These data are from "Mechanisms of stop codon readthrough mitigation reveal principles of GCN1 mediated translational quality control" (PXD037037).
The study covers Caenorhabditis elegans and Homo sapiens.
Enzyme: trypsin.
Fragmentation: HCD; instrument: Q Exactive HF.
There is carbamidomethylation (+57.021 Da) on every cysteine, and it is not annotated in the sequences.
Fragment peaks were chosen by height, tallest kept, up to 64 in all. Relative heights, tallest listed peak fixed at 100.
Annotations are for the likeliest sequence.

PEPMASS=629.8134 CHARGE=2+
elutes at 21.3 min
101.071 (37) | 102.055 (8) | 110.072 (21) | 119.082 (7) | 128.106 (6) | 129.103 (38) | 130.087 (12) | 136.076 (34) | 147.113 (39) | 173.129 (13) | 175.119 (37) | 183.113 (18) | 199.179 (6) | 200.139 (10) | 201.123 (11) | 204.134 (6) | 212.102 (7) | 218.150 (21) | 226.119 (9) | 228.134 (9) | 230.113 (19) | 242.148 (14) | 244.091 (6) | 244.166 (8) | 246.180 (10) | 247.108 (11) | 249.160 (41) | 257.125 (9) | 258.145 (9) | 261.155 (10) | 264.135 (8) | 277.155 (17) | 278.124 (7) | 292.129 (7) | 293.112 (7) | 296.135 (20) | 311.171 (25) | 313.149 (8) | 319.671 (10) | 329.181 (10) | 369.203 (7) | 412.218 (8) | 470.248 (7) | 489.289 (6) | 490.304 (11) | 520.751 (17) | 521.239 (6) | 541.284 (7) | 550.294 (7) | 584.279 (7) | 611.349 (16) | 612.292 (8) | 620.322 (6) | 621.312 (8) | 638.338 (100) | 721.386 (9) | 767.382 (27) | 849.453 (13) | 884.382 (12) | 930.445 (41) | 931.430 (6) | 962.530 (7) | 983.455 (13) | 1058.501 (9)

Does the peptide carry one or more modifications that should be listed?
The answer is no.

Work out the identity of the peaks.
175.119 y1; 369.203 y3; 470.248 y4; 541.284 y5; 638.338 y6; 319.671 y6++; 767.382 y7; 930.445 y8; 1058.501 y9; 201.123 b2; 329.181 b3; 620.322 y6-H2O; 621.312 y6-NH3; 520.751 y9-H2O++; 521.239 y9-NH3++; 183.113 b2-H2O; 311.171 b3-H2O; 173.129 a2; 212.102 int. TQ-H2O; 230.113 int. TQ; 264.135 int. QY-CO; 278.124 int. TGH-H2O; 292.129 int. QY; 293.112 int. YE; 296.135 int. TGH; 101.071 imm. Q; 102.055 imm. E; 110.072 imm. H; 136.076 imm. Y

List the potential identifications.
1. VTQYEPATGHR	99%

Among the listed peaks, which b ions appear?
b2 and b3.

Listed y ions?
y1, y3, y4, y5, y6, y7, y8 and y9.

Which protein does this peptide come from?
Restriction endonuclease (CELE_F58F9.3, Q20990, Caenorhabditis elegans), residues 264 to 274.

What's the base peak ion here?
That peak, m/z 638.338, is y6: the last 6 residues (PATGHR), charge 1+.